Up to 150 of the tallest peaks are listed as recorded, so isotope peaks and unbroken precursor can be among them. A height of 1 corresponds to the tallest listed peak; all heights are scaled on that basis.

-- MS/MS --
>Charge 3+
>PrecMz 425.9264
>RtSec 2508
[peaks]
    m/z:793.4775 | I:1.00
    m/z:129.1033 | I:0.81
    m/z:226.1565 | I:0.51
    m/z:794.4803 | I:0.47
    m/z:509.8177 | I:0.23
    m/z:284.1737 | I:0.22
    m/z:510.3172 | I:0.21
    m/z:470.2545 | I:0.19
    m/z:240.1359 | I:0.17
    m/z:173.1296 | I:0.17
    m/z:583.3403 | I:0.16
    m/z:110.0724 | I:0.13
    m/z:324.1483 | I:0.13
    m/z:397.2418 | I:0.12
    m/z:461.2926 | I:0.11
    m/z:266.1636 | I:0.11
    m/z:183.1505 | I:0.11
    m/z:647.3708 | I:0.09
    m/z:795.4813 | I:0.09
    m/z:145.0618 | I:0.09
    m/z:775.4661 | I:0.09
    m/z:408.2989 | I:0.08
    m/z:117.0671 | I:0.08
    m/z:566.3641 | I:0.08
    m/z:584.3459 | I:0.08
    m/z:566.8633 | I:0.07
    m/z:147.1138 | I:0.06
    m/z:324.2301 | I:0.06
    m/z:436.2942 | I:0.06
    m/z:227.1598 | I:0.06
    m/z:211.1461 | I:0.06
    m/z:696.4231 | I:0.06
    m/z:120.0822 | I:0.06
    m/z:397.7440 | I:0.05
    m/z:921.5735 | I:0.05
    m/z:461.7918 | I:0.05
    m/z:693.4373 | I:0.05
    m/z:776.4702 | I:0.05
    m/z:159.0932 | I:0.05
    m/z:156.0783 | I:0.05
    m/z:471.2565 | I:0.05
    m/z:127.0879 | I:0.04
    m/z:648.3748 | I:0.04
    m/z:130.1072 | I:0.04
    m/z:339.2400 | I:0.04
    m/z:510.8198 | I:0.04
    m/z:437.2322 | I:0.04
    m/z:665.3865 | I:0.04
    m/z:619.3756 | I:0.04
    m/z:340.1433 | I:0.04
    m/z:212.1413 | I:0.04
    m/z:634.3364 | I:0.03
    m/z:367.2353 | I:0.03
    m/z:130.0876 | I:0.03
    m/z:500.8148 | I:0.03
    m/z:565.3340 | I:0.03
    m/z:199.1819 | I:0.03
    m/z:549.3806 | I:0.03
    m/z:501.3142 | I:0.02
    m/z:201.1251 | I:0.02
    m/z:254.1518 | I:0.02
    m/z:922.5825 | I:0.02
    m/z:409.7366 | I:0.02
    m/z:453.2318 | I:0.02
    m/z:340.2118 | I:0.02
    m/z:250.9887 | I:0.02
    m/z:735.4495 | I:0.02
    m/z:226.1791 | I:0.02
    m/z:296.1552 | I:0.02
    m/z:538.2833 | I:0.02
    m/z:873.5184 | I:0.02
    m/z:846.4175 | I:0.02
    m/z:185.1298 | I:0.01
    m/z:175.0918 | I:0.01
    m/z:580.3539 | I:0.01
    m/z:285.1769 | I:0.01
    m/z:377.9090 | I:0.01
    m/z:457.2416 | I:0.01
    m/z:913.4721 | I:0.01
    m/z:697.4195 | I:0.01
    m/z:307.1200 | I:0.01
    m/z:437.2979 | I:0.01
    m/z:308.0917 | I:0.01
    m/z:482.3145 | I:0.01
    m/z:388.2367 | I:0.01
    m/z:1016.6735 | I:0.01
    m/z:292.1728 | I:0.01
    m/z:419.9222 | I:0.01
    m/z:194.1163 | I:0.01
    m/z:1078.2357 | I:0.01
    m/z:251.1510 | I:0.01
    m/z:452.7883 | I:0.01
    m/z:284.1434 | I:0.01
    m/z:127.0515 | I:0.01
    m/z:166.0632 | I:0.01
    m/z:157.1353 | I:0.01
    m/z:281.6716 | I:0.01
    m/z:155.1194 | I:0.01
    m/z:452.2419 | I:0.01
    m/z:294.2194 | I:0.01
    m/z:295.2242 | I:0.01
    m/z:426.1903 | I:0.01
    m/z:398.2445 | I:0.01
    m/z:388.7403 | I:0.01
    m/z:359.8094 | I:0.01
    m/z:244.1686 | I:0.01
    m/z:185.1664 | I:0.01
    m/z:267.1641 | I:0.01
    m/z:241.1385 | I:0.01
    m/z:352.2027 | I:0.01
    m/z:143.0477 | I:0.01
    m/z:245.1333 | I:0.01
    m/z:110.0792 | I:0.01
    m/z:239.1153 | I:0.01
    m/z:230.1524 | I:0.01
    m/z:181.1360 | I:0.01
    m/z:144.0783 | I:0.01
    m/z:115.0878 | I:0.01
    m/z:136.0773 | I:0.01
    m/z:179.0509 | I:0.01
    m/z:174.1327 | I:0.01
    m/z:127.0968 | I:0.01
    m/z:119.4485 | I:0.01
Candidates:
* GSLPKPILWHK (almost certain)
Modified residues: none | Calculated mass: 1274.7499 Da | Precursor mass error: +5.8 ppm | Species: Homo sapiens | Precursor neutral mass: 1274.757 Da | Residues the ladder does not order: G1-S2
Ions assigned: 110.0724 immonium H, 117.0671 a2, 127.0515 b2-H2O, 129.1033 y1-H2O, 130.0876 y1-NH3, 130.1072 y1-H2O iso1, 145.0618 b2, 147.1138 y1, 159.0932 immonium W, 173.1296 int SL-CO, 174.1327 int SL-CO iso1, 183.1505 int LP-CO, 201.1251 int SL, 211.1461 int LP, 226.1565 int PK, 227.1598 int PK iso1, 230.1524 a3, 240.1359 b3-H2O, 241.1385 b3-H2O iso1, 266.1636 y2-H2O, 267.1641 y2-H2O iso1, 281.6716 b6-H2O²⁺, 284.1737 y2, 285.1769 y2 iso1, 292.1728 y4²⁺, 296.1552 int WH-CO, 324.1483 int WH, 324.2301 int PIL, 339.2400 int LPK, 340.2118 y8³⁺, 377.9090 y9³⁺, 397.2418 y6²⁺, 397.7440 y6²⁺ iso1, 398.2445 y6²⁺ iso2, 419.9222 precursor-H2O³⁺, 436.2942 int LPKP, 437.2322 int LWH, 437.2979 int LPKP iso1, 452.2419 y3-H2O, 453.2318 y3-NH3, 461.2926 y7²⁺, 461.7918 y7²⁺ iso1, 470.2545 y3, 471.2565 y3 iso1, 509.8177 y8²⁺, 510.3172 y8²⁺ iso1, 510.8198 y8²⁺ iso2, 549.3806 int PKPIL, 565.3340 b10²⁺, 566.3641 y9²⁺, 566.8633 y9²⁺ iso1, 580.3539 b6, 583.3403 y4, 584.3459 y4 iso1, 647.3708 int PILWH, 648.3748 int PILWH iso1, 693.4373 b7, 696.4231 y5, 793.4775 y6, 794.4803 y6 iso1, 795.4813 y6 iso2, 921.5735 y7, 922.5825 y7 iso1

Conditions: This one is from Homo sapiens. Fragmentation used: HCD.